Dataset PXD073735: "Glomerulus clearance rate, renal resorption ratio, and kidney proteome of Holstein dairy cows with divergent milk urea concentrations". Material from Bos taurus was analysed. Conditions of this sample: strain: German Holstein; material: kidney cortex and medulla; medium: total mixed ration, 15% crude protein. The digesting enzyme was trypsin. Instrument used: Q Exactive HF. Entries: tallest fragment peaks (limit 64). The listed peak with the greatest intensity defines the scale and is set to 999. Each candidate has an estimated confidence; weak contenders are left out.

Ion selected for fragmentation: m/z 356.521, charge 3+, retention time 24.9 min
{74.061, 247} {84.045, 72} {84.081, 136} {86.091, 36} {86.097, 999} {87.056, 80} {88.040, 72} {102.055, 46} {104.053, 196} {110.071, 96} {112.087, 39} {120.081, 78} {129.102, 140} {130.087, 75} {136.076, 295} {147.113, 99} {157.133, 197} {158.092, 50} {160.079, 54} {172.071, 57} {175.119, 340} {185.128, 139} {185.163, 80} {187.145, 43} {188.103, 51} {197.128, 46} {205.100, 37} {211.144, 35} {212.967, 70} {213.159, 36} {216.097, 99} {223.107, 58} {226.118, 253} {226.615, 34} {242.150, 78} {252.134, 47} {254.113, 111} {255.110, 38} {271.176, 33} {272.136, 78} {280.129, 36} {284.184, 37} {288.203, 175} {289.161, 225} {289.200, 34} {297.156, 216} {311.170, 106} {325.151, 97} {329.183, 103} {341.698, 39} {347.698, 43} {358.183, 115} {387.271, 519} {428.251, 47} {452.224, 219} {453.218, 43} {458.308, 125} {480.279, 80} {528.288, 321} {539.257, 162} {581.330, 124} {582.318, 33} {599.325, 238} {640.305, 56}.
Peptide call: NTIVTSYNR
Confidence: 99%
Mods: none; Elemental formula: C45H74N14O16; Cleavages seen: 7 of 8; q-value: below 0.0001; Source protein: Aconitate hydratase, mitochondrial (ACO2, P20004)
Identified fragments: immonium L/I = 86.097, y1 = 175.119, immonium Y = 136.076, immonium T = 74.061, y2 = 289.161, y3 = 452.224, y4 = 539.257, b3-H2O = 311.170, b3 = 329.183, b2 = 216.097, a1 = 87.056, y2-NH3 = 272.136, y5 = 640.305, a2 = 188.103, y1-NH3 = 158.092, b4 = 428.251, immonium R-NH3 = 112.087, y3(2+) = 226.615